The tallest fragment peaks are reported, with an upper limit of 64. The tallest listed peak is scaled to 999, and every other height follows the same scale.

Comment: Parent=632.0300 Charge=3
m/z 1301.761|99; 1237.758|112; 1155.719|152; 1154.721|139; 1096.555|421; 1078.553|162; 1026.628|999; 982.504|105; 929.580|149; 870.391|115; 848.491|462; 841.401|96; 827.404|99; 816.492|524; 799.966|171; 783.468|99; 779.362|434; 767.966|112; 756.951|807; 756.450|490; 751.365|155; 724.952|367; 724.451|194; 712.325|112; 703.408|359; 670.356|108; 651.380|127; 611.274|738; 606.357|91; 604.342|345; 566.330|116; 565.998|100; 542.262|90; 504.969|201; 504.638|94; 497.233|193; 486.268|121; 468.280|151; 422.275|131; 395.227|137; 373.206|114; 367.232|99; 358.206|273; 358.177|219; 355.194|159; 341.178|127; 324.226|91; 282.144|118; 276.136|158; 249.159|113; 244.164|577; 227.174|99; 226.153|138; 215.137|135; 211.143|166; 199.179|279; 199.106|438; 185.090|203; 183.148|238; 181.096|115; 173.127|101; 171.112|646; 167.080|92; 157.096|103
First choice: PTPSPLM(+15.99)KPLLVFVNPK
Conf.: 99%
Precursor mass error: -6.1 ppm | Intensity explained: 69% | Bonds covered: 12 of 16 | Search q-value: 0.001 | Protein's organism: Mus musculus | Order not fixed by the main ion series: P1-T2, P5-L6, F13-V14, P16-K17
Assigned peaks:
m/z 1026.628: y9
m/z 756.951: y13²⁺+i
m/z 171.112: a2
m/z 244.164: y2
m/z 816.492: y7
m/z 756.450: y13²⁺
m/z 848.491: y15²⁺
m/z 199.106: b2
m/z 703.408: y6
m/z 604.342: y5
m/z 199.179: LL-CO internal
m/z 358.206: y3
m/z 183.148: PL-CO internal
m/z 358.177: PLM(+15.99) internal
m/z 185.090: PS internal
m/z 724.451: y13-CH4SO²⁺
m/z 799.966: y14²⁺
m/z 211.143: PL internal
m/z 276.136: M(+15.99)K internal
m/z 1155.719: y10+i
m/z 929.580: y8
m/z 1154.721: y10
m/z 226.153: y2-H2O
m/z 395.227: PSPL internal
m/z 341.178: y3-NH3
m/z 651.380: y11²⁺
m/z 486.268: PLM(+15.99)K internal
m/z 282.144: PSP internal
m/z 566.330: y15³⁺+i
m/z 181.096: b2-H2O
m/z 767.966: y14-CH4SO²⁺
m/z 1237.758: y11-CH4SO
m/z 670.356: PSPLM(+15.99)K internal
m/z 157.096: PS-CO internal
m/z 565.998: y15³⁺
m/z 227.174: LL internal
m/z 1301.761: y11
m/z 167.080: PS-H2O internal
m/z 324.226: PLL internal
m/z 542.262: PSPLM(+15.99) internal

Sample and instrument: Sample species: Mus musculus. Recorded for this sample: material: neutrophils; treatment: fMLP; bait GST-Rac1-G15A; extract: GST-Rac1-G15A pull-down, high-pH reversed-phase fractions. The digestion used trypsin. Run on Orbitrap Fusion Lumos, fragmented with HCD.